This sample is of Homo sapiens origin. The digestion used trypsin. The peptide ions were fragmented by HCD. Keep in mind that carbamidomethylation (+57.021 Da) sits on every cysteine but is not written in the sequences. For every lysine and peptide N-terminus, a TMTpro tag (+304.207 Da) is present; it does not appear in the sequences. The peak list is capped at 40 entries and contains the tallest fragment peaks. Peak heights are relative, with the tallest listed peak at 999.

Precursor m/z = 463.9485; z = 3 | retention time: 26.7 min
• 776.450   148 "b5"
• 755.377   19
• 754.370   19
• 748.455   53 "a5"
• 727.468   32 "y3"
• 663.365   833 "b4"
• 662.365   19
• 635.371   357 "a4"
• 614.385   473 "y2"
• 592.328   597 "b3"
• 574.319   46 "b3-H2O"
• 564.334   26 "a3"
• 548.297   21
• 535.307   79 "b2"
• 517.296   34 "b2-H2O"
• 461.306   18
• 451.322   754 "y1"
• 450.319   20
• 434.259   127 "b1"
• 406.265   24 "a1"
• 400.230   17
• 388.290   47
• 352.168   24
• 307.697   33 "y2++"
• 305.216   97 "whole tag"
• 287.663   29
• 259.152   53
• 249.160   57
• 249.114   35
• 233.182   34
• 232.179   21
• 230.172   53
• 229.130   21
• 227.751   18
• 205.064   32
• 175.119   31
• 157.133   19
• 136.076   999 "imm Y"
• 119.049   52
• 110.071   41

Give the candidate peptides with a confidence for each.
ETGALYK [99%]

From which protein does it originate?
UDP-glucose:glycoprotein glucosyltransferase 1 (UGGT1, Q9NYU2), residues 1532 to 1538.

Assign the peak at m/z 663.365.
m/z 663.365 is due to b4, that is, the first 4 residues (ETGA), charge 1+.

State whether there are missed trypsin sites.
No.